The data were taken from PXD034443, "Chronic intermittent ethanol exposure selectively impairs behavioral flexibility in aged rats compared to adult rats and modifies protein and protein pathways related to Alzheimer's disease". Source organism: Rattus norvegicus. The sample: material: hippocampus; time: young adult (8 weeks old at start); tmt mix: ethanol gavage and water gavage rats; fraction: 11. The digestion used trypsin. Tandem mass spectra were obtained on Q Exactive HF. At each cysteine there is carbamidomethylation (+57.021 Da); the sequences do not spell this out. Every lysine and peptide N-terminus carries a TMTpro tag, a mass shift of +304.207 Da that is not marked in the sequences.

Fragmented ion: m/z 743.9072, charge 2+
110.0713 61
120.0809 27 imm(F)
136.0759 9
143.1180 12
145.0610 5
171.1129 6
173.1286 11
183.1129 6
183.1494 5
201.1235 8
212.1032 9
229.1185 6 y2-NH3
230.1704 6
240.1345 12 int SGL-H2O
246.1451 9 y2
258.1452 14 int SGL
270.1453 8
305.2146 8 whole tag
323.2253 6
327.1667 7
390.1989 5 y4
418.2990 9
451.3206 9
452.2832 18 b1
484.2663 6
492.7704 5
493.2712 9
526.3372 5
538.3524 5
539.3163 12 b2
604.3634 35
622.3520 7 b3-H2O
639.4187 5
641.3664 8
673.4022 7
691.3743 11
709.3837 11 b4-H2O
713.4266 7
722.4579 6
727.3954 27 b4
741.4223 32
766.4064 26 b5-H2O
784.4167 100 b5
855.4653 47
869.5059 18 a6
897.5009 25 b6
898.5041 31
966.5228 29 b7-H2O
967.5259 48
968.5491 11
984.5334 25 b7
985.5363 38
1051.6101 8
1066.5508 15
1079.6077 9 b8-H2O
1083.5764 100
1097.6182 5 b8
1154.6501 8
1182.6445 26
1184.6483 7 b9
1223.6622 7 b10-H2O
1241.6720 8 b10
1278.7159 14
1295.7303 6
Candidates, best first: {"FSTSGLSISGLN": 0.99}
Chemical formula: C59[13C]7H108N14[15N]2O22
Calculated monoisotopic mass: 1485.8000 Da
Precursor error: -0.1 ppm
Explained intensity: 38%
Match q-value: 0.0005
From protein: Alpha-internexin (Ina, P23565)
Residues: 407-418
Taxon: Rattus norvegicus
Precursor neutral mass: 1485.800 Da
Termini: one end was not made by the enzyme
Order taken from the database: T3-S4, L11-N12